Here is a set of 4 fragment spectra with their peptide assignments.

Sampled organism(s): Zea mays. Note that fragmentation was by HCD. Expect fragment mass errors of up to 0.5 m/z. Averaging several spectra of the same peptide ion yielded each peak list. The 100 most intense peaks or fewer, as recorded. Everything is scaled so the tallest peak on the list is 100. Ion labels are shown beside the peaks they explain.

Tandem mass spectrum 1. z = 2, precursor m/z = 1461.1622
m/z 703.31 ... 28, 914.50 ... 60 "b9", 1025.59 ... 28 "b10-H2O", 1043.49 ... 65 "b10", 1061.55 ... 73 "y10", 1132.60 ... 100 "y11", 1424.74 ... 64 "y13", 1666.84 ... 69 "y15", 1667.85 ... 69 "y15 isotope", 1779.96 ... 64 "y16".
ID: ADEPATDTLEVLNQEYAEETSGPANEK, probability 0.90
Cleavages seen: 7 of 26

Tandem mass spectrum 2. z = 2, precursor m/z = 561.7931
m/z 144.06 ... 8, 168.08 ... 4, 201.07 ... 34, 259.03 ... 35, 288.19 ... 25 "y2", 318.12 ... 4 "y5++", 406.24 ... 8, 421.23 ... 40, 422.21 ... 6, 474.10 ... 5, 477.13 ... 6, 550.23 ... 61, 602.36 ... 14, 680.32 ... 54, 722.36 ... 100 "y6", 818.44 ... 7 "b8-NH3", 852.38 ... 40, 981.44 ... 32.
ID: AAEESYLALR, probability 0.90
Cleavages seen: 3 of 9

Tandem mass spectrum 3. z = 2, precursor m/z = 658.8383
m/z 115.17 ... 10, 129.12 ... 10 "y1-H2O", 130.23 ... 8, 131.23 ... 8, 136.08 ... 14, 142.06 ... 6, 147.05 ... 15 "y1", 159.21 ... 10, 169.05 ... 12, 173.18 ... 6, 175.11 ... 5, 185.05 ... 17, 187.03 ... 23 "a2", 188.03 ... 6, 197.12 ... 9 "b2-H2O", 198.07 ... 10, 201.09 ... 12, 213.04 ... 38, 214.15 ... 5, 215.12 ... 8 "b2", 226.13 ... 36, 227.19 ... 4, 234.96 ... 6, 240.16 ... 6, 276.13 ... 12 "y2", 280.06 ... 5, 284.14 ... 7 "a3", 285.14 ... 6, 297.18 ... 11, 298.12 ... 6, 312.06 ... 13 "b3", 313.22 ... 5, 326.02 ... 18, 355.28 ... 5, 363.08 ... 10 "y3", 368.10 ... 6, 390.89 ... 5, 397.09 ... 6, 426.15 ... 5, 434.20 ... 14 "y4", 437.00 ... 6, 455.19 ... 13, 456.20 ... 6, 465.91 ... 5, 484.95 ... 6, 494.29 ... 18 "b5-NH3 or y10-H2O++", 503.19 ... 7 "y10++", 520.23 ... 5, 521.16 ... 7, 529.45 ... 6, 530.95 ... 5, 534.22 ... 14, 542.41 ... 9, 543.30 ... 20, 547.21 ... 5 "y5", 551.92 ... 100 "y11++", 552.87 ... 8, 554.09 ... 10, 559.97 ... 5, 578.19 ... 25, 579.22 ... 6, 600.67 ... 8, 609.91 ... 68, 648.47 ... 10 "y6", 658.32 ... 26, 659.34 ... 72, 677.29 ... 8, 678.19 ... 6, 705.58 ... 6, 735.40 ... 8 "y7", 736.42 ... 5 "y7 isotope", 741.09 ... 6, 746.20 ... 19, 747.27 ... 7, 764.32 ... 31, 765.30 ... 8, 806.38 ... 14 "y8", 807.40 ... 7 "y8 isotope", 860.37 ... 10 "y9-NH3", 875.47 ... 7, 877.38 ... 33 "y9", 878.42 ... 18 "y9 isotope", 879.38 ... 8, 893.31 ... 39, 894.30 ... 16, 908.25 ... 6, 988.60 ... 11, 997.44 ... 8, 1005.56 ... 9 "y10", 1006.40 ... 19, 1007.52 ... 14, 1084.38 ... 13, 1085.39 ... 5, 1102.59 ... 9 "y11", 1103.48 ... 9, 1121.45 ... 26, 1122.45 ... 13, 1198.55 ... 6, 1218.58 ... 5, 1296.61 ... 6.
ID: DVPQAASTLASEK, probability 0.99
Cleavages seen: 11 of 12

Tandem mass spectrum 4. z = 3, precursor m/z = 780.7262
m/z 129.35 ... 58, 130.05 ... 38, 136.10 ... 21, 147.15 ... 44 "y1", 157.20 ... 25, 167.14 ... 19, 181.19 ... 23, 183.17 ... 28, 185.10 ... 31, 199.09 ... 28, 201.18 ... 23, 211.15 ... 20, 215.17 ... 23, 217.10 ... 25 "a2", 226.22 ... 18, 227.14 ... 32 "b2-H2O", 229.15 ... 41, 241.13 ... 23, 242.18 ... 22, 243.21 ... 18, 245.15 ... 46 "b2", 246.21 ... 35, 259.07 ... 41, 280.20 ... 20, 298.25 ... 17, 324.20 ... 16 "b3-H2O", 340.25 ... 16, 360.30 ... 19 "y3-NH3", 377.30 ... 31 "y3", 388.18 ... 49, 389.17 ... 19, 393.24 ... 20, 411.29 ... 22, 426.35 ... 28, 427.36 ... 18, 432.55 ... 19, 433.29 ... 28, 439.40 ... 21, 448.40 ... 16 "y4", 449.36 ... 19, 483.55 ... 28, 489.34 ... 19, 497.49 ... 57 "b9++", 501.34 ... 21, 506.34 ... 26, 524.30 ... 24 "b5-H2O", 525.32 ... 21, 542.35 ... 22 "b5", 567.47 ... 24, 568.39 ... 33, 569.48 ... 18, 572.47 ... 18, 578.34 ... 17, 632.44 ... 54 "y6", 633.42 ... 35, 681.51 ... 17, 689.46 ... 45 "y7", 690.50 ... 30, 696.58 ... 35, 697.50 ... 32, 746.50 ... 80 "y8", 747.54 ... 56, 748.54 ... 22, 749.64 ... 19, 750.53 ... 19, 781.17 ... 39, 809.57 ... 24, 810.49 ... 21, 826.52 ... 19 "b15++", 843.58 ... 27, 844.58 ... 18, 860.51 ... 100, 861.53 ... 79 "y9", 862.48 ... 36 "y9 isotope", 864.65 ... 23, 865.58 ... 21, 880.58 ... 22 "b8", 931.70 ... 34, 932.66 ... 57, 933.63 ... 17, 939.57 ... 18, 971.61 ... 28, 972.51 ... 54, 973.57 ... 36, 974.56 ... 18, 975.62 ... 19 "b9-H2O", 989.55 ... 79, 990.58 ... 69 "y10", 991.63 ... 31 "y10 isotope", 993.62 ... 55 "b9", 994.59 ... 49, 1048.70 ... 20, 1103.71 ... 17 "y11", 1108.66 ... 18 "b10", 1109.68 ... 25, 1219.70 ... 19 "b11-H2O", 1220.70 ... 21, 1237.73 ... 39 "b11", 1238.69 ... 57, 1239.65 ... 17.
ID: EDPSLKPILDEIEN(deam)GGPSAMVK, probability 0.99
Cleavages seen: 14 of 21